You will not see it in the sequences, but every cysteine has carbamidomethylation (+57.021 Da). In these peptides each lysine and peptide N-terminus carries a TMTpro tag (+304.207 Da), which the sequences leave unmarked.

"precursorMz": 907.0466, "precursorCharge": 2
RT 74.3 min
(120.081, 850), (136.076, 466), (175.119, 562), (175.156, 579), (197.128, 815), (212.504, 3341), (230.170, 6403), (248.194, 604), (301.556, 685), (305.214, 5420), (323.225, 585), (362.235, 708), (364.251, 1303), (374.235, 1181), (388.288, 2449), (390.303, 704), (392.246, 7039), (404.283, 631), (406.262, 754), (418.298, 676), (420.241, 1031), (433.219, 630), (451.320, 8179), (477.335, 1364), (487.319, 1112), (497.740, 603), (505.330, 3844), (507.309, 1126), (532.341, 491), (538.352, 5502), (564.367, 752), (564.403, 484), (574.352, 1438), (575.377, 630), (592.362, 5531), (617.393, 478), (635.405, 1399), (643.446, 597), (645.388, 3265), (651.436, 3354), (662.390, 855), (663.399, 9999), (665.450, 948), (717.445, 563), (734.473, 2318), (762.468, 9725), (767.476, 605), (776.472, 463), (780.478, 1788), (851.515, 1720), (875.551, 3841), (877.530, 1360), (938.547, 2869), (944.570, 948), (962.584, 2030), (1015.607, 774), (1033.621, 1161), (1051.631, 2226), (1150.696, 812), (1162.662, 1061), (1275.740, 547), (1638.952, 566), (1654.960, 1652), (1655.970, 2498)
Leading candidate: SLSAVLSAELSK [almost certain]
Mods: only the fixed ones
Bonds covered: 11 of 11
Order not fixed by the main ion series: none
Annotated peaks: {"whole tag": 305.214, "a(1)": 364.251, "b(1)": 392.246, "y(1)": 451.320, "a(2)": 477.335, "b(2)-18": 487.319, "b(2)": 505.330, "y(2)": 538.352, "a(3)": 564.367, "b(3)-18": 574.352, "b(3)": 592.362, "a(4)": 635.405, "b(4)-18": 645.388, "y(3)": 651.436, "b(4)": 663.399, "a(5)": 734.473, "b(5)": 762.468, "y(4)": 780.478, "y(5)": 851.515, "b(6)": 875.551, "y(6)": 938.547, "b(7)-18": 944.570, "b(7)": 962.584, "b(8)-18": 1015.607, "b(8)": 1033.621, "y(7)": 1051.631, "y(8)": 1150.696, "b(9)": 1162.662, "b(10)": 1275.740}

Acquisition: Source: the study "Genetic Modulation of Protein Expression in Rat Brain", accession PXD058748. Origin (species): Rattus norvegicus. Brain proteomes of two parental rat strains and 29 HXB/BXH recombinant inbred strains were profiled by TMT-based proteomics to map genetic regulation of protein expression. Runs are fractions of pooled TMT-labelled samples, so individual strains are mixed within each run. Sample conditions: material: whole brain. enzyme=trypsin. Instrument: Orbitrap Fusion, HCD.